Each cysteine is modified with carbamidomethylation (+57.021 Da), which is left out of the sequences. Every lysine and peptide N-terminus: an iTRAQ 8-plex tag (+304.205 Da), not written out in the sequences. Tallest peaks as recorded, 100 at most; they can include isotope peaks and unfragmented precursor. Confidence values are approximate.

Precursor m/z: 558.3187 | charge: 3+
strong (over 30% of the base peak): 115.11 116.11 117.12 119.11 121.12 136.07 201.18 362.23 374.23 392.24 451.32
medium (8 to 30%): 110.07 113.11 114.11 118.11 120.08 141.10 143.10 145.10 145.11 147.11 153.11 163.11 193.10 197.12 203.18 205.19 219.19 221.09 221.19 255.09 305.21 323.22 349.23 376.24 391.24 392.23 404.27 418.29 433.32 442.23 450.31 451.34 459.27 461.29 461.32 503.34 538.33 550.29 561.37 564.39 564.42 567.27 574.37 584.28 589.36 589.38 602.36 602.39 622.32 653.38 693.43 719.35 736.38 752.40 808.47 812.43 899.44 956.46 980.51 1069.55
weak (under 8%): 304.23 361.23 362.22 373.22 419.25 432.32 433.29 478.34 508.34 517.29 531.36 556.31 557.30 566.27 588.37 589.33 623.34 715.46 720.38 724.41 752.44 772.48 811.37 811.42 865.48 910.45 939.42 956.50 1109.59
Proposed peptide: GVQYLN[+0.9840]EIK
How sure: 0.98
Alternatives: none close
Mods: deamidation on N6
Explained intensity: 37%
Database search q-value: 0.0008
Neutral mass: 1671.934 Da
Order taken from the database: none
What each peak is: 451.32 is y1 | 564.39 is y2 | 693.43 is y3 | 808.47 is y4 | 362.23 is b1 | 461.29 is b2 | 589.36 is b3 | 752.44 is b4 | 865.48 is b5 | 980.51 is b6 | 1109.59 is b7 | 433.32 is a2 | 561.37 is a3 | 136.07 is immonium Y | 305.21 is tag ion | 113.11 is tag reporter | 114.11 is tag reporter | 115.11 is tag reporter | 116.11 is tag reporter | 117.12 is tag reporter | 118.11 is tag reporter | 119.11 is tag reporter | 121.12 is tag reporter

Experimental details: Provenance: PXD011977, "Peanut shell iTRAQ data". The analysed material came from Arachis hypogaea. Sample details: run type: fraction series; material: shell; extract: high-pH reversed-phase peptide fraction; itraq channels: mixed treatment conditions. The protease here was trypsin. Data acquired on TripleTOF 5600.